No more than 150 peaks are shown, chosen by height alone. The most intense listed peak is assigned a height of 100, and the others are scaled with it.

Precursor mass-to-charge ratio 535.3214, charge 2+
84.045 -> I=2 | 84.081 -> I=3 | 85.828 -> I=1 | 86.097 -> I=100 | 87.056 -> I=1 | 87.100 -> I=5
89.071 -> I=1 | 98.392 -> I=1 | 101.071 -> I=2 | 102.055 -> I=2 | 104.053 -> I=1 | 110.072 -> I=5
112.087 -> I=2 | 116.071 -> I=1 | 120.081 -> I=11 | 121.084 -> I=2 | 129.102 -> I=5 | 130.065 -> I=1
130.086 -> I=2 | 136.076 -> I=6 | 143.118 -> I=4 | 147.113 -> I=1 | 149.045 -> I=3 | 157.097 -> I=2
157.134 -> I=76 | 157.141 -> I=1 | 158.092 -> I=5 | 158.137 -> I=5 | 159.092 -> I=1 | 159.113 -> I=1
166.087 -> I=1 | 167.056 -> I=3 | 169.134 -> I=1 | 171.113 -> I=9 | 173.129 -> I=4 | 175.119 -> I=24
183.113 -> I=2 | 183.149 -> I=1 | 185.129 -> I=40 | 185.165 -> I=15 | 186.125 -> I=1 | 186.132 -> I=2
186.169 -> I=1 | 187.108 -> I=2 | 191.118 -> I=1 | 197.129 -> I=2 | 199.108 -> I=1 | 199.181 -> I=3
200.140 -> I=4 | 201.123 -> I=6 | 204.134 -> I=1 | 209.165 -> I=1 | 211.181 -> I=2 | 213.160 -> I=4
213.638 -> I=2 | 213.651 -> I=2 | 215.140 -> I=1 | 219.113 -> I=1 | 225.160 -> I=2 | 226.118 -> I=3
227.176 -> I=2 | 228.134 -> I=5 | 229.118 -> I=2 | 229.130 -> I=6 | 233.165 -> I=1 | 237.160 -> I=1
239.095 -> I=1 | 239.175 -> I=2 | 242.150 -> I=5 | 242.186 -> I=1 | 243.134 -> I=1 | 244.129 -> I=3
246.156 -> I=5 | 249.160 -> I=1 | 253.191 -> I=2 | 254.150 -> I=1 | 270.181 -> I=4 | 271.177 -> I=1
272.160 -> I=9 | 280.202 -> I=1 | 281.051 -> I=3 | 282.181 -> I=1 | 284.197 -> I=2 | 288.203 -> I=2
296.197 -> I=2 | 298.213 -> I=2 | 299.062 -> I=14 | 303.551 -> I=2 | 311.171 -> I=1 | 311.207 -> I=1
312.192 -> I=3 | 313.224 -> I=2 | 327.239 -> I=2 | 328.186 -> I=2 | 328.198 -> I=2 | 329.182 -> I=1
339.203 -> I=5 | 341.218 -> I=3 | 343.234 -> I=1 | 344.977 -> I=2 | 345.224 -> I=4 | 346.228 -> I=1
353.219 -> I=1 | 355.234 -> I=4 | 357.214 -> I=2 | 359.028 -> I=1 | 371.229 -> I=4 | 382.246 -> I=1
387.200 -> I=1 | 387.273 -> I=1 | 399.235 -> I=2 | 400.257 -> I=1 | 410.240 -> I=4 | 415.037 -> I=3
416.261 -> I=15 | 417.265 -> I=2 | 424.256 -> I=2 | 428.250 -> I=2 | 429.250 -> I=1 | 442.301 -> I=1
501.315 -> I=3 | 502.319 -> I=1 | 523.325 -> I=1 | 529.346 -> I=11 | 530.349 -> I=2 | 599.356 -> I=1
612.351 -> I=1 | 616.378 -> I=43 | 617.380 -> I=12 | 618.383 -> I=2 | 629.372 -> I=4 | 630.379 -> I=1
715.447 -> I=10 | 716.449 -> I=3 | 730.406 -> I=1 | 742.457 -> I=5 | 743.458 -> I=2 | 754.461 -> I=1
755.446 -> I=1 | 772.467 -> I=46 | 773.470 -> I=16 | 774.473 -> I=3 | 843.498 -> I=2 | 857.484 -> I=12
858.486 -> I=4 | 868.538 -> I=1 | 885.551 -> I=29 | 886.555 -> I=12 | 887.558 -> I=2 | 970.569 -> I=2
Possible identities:
#1 VLDLQNVLR (probable, 90%)
Molecular formula: C47H84N14O14; Error: -0.8 ppm; Backbone bonds with an ion: 8 of 8; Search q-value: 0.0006; Precursor neutral mass: 1068.628 Da; Order taken from the database: none
Interpreted peaks: 175.12 = y1; 288.20 = y2; 387.27 = y3; 501.32 = y4; 629.37 = y5; 742.46 = y6; 857.48 = y7; 970.57 = y8; 213.16 = b2; 328.19 = b3; 158.09 = y1-NH3; 271.18 = y2-NH3; 612.35 = y5-NH3; 185.17 = a2; 84.05 = imm(Q-NH3); 86.10 = imm(L/I); 87.06 = imm(N); 101.07 = imm(Q); 112.09 = imm(R-NH3); 87.10 = imm(L/I)+i; 186.17 = a2+i; 502.32 = y4+i; 630.38 = y5+i; 743.46 = y6+i; 858.49 = y7+i

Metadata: Sample from Staphylococcus aureus. Experimental condition: strain: SA191REV (sequence type 239); material: cells; medium: LB. Digestion: trypsin. The mass spectrometer was Q Exactive HF.